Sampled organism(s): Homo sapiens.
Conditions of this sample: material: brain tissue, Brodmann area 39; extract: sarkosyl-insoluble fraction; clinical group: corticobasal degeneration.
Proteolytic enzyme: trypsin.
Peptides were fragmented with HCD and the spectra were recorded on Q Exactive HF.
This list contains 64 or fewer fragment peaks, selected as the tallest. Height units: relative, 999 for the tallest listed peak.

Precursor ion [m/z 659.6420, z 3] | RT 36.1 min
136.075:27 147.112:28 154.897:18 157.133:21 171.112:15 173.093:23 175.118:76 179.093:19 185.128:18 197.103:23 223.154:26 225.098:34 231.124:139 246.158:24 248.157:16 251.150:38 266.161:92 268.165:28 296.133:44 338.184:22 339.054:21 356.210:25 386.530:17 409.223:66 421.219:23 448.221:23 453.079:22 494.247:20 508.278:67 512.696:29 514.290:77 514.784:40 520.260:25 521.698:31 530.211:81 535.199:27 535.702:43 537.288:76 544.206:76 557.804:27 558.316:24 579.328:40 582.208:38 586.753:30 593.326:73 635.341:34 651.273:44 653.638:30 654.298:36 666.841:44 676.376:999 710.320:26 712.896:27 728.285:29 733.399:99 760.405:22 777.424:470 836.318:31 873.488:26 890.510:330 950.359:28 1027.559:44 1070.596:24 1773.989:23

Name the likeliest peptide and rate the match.
KHNNC(+47.98)M(+15.99)ASHLTPAVYAR
Match confidence: 0.90

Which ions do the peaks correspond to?
136.075 → Y immonium
171.112 → internal-AV
175.118 → y1
197.103 → internal-SH-CO
223.154 → internal-HL-CO
225.098 → internal-SH
246.158 → y2
251.150 → internal-HL
266.161 → b2
268.165 → internal-PAV
296.133 → internal-ASH
338.184 → internal-SHL
409.223 → y3
494.247 → b4
508.278 → y4
514.290 → y9^2+
535.199 → b9-H2O^2+
535.702 → b9-NH3^2+
544.206 → b9^2+
557.804 → y10^2+
579.328 → y5
593.326 → y11^2+
651.273 → b11^2+
653.638 → precursor-H2O^3+
666.841 → y12^2+
676.376 → y6
760.405 → y7-NH3
777.424 → y7
873.488 → y8-NH3
890.510 → y8
950.359 → b8
1027.559 → y9

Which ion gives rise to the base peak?
The ion y6 accounts for m/z 676.376: the last 6 residues (PAVYAR), charge 1+.

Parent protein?
Creatine kinase U-type, mitochondrial (CKMT1A, P12532), residues 58 to 74.

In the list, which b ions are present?
b2, b4, b8, b9 and b11.